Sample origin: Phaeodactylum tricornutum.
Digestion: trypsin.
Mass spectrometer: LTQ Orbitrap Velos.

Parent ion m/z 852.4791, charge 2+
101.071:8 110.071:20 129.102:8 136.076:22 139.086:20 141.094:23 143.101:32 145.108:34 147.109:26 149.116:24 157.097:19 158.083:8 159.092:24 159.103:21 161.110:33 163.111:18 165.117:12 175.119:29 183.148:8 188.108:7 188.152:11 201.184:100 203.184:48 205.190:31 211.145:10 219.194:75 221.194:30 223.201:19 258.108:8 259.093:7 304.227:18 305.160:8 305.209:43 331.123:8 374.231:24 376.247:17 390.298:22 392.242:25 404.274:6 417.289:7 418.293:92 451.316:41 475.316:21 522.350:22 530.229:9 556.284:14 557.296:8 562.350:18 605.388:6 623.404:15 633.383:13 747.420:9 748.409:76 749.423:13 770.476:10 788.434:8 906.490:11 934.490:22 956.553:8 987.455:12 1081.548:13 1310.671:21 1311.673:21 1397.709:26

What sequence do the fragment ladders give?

Precursor m/z 852.4791 at 2+ works out to 1702.944 Da neutral mass.

The y ladder begins at 19.018 (water plus a proton) and is read from the C-terminus:
y1 451.316: +432.298 = K(+304.21)
y2 522.350: +71.034 = A
y3 623.404: +101.054 = T
y4 770.476: +147.072 = F
y5 956.553: +186.077 = W
From the last y ion to the whole peptide (MH+): 747.40 = a gap, not read here

b ions: N-terminus first, starting mass one proton (1.007):
b1 418.293: +417.286 = L/I with the terminal +304.21
b2 475.316: +57.023 = G
b3 562.350: +87.034 = S
b4 633.383: +71.033 = A
b5 748.409: +115.026 = D
b6 934.490: +186.081 = W
b7 1081.548: +147.058 = F
From the final b ion to the whole peptide (MH+ minus water): 604.39 = a gap, not read here

Match = (itraq8)-LGSADWFTAK(itraq8), mass (calc.) = 1702.950 Da. Telling L from I takes more than these masses.

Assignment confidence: almost certain
Peaks accounted for: 159.09: immonium W; 305.21: cleaved tag; 331.12: GSAD internal; 390.30: a1; 418.29: b1; 451.32: y1; 475.32: b2; 522.35: y2; 562.35: b3; 605.39: y3-H2O; 623.40: y3; 633.38: b4; 748.41: b5; 770.48: y4; 906.49: a6; 934.49: b6; 956.55: y5; 1081.55: b7